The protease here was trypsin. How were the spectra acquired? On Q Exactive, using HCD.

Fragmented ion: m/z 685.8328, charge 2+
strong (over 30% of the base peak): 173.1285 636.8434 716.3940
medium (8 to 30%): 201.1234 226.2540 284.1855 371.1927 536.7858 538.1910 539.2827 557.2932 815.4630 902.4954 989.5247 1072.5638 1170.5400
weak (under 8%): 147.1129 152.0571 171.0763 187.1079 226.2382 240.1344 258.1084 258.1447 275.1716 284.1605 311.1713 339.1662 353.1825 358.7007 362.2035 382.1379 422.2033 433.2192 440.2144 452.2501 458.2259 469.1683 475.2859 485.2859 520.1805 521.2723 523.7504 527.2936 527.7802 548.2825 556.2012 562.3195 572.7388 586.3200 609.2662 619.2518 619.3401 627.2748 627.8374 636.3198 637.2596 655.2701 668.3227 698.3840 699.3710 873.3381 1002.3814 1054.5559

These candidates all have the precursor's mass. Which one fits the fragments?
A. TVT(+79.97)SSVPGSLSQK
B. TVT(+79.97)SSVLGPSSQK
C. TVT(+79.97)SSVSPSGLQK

Option A.

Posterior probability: 0.99
Labelled peaks:
- 147.1129: y1
- 173.1285: a2
- 187.1079: internal-SV
- 201.1234: b2
- 258.1447: y2-17
- 275.1716: y2
- 284.1605: b3-98
- 358.7007: y7^2
- 362.2035: y3
- 371.1927: b4-98
- 382.1379: b3
- 458.2259: b5-98
- 469.1683: b4
- 475.2859: y4
- 536.7858: y11-98^2
- 538.1910: b5-18
- 556.2012: b5
- 557.2932: b6-98
- 562.3195: y5
- 586.3200: y12-98^2
- 619.3401: y6
- 627.2748: a6
- 636.8434: parent-98^2
- 637.2596: b6-18
- 655.2701: b6
- 698.3840: y7-18
- 699.3710: y7-17
- 716.3940: y7
- 815.4630: y8
- 902.4954: y9
- 989.5247: y10
- 1072.5638: y11-98
- 1170.5400: y11